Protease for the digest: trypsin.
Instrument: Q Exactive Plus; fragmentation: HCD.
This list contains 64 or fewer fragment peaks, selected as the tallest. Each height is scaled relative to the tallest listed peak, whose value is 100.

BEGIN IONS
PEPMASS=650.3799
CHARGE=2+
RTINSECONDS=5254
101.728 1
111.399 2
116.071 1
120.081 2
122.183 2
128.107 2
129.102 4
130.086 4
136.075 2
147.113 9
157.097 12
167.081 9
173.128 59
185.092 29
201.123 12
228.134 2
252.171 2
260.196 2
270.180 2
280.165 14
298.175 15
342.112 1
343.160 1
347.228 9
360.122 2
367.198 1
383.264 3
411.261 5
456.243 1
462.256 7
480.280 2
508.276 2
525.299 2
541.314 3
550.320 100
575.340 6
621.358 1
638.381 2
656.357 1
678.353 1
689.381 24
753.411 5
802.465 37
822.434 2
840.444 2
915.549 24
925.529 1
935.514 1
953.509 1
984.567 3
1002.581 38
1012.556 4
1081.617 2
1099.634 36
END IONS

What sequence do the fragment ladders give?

At charge 2+, a precursor m/z of 650.3799 gives a neutral mass of 1298.745 Da.

We read the y series from the C-terminus, starting from water plus a proton (19.018):
y1 147.113: +128.095 = K
y2 260.196: +113.083 = L/I
y3 347.228: +87.032 = S
y4 462.256: +115.028 = D
y5 575.340: +113.084 = L/I
y6 689.381: +114.041 = N
y7 802.465: +113.084 = L/I
y8 915.549: +113.084 = L/I
y9 1002.581: +87.032 = S
y10 1099.634: +97.053 = P
Remainder from the last y ion to MH+: 200.12 = possibly L/I + S, or T + V

b ladder (N-terminus first), start = proton (1.007):
b2 201.123: +200.116 = possibly L/I + S, or T + V
b3 298.175: +97.052 = P

Combined: <200.116>PSLLNLDSLK. These steps give only the mass of each gap. Each L may be isoleucine.

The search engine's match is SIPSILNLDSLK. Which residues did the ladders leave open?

Gap 200.116 -> SI (200.116)
Its calculated mass is 1298.745 Da, and the precursor gives 1298.745.

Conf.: 99%
Assigned peaks:
mz,ion
129.102,y_1-H2O
130.086,y_1-NH3
147.113,y_1
157.097,internal PS-CO
167.081,internal PS-H2O
173.128,a_2
185.092,internal PS
201.123,b_2
228.134,internal LN
260.196,y_2
270.180,a_3
280.165,b_3-H2O
298.175,b_3
343.160,internal NLD
347.228,y_3
367.198,b_4-H2O
411.261,internal IPSI
456.243,internal LNLD
462.256,y_4
480.280,b_5-H2O
525.299,internal PSILN
541.314,y_10-H2O++
550.320,y_10++
575.340,y_5
689.381,y_6
802.465,y_7
915.549,y_8
935.514,b_9-H2O
984.567,y_9-H2O
1002.581,y_9
1081.617,y_10-H2O
1099.634,y_10